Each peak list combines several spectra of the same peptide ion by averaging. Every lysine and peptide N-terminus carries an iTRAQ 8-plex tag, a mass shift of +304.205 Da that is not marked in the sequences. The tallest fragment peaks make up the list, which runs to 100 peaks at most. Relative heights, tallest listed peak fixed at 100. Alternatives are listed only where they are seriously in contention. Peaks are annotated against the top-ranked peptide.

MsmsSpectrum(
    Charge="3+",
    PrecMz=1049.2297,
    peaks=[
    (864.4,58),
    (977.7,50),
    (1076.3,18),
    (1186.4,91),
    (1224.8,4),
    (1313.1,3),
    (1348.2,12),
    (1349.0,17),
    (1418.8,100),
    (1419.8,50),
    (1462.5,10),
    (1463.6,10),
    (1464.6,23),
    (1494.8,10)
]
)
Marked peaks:
y7	977.7
y14++	864.4
b11	1418.8
b20++	1186.4
y23-NH3++	1349.0
b18-H2O++	1076.3
b24++ or y23-H2O++	1348.2
b11 13C	1419.8
Best match: GAGQIVTWVSDPMHGNTIMAPGGLK, tentative, 60%

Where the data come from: Species: Arabidopsis thaliana. Peptide fragmentation: CID. Fragment masses are of low resolution, good to about 0.5 m/z.